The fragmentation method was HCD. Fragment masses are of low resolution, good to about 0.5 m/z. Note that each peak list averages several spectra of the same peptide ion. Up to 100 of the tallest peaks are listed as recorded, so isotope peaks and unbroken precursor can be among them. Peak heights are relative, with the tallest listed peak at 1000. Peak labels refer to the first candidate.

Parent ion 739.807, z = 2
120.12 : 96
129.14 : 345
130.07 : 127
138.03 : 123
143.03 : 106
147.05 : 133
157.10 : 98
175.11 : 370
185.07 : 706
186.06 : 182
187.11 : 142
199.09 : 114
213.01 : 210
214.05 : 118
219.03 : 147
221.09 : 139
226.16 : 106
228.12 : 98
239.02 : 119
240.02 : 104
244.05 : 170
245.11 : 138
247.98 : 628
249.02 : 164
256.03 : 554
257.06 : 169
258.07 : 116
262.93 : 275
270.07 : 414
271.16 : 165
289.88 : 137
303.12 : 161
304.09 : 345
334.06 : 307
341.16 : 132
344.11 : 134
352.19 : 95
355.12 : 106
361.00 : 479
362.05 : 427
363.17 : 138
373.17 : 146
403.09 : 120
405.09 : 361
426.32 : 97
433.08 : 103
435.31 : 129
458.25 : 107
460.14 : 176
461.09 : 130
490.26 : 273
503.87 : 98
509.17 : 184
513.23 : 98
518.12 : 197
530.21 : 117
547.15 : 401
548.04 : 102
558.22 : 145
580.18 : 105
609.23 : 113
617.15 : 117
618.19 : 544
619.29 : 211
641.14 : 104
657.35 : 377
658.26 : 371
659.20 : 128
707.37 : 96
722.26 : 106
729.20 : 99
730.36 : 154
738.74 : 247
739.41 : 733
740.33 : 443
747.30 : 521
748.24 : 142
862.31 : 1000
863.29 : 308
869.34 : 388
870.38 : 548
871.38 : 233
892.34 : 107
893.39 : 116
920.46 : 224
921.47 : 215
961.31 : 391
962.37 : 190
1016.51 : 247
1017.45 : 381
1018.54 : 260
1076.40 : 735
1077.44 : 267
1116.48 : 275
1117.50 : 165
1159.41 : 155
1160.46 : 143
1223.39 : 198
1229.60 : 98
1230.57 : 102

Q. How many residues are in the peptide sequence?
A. 14 residues.

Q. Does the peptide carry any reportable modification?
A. Yes, the peptide is modified: acetylation on the N-terminus and oxidation on M4.

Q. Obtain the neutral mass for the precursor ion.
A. Result 1477.599 Da; calc: (m/z − 1.00728) × 2.

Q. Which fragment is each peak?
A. a2 or y1-H2O 157.10, y1 175.11, b2 185.07, a3 228.12, b3 256.03, y2 304.09, b4 403.09, y3 433.08, y4 490.26, b5 518.12, y5 547.15, y5 isotope 548.04, b6 617.15, y6 618.19, y6 isotope 619.29, y7 747.30, y7 isotope 748.24, y8 862.31, y8 isotope 863.29, y9 961.31, y9 isotope 962.37, y10 1076.40, y10 isotope 1077.44, y11 1223.39

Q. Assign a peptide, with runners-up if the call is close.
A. (+42.01)-AAAM(+15.99)DVDEAGGEER
Probability: 0.99

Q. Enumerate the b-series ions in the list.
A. b2, b3, b4, b5 and b6.

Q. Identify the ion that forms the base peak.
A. Peak at m/z 862.31, assigned y8: the last 8 residues (DEAGGEER), charge 1+.

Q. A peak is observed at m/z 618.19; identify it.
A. Ion: y6. m/z: 618.19. Corresponds to the last 6 residues (AGGEER), charge 1+.